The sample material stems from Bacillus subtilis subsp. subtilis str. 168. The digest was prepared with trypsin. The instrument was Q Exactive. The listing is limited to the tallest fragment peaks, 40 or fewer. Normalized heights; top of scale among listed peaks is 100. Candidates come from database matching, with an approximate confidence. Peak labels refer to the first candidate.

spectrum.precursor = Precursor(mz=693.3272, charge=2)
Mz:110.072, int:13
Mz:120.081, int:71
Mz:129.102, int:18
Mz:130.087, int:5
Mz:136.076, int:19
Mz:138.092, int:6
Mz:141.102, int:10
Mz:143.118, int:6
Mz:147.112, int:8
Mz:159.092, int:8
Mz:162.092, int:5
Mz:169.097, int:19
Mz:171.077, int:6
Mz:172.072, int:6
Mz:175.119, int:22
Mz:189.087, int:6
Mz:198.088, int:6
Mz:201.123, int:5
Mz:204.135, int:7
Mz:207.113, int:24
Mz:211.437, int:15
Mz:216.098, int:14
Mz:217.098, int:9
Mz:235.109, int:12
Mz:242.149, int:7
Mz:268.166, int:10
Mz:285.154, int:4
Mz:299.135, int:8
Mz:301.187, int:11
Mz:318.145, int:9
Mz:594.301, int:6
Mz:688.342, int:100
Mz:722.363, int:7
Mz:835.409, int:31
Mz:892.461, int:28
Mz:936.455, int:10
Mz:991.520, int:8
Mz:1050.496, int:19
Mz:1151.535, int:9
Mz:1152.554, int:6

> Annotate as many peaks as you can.
688.342,y5
120.081,immonium F
835.409,y6
207.113,a2
175.119,y1
1050.496,y8
216.098,internal TN
235.109,b2
936.455,y7
318.145,b3-H2O
1151.535,y9
217.098,b2-H2O
159.092,immonium W
171.077,internal ST-H2O
198.088,internal TN-H2O
189.087,internal ST

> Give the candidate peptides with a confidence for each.
1. FSTNTFPTWER (high)

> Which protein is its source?
Glutamate synthase [NADPH] large chain (gltA, P39812), residues 230 to 240.